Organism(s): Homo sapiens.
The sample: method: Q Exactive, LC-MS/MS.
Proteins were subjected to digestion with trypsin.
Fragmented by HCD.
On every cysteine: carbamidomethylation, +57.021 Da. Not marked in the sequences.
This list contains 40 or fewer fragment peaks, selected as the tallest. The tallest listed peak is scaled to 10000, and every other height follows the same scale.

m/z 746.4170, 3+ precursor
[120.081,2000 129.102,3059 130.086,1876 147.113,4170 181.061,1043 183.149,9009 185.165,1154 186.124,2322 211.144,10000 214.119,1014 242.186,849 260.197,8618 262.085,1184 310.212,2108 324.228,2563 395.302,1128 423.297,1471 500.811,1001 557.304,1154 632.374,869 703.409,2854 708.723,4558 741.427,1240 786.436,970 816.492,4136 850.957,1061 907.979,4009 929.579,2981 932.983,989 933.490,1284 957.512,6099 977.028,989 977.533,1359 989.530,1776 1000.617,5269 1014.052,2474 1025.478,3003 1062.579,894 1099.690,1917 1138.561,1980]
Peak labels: 129.102 y1-H2O, 130.086 y1-NH3, 147.113 y1, 183.149 a2, 186.124 internal-VN-CO, 211.144 b2, 214.119 internal-VN, 242.186 y2-H2O, 260.197 y2, 310.212 internal-PIV, 324.228 b3, 395.302 a4, 423.297 b4, 500.811 y9^2+, 632.374 y5, 703.409 y6, 708.723 y19^3+, 786.436 y14^2+, 816.492 y7, 850.957 y15^2+, 907.979 y16^2+, 929.579 y8, 957.512 y17^2+, 989.530 b18^2+, 1000.617 y9, 1014.052 y18^2+, 1025.478 b9, 1062.579 y19^2+, 1099.690 y10, 1138.561 b10
Proposed peptide: LPIVNEDDELVAIIARTDLK (99%)
Elemental formula: C99H169N25O33 | Monoisotopic mass: 2236.2315 Da | Cleavages seen: 15 of 19 | Source protein: Inosine-5'-monophosphate dehydrogenase 2 (IMPDH2, P12268)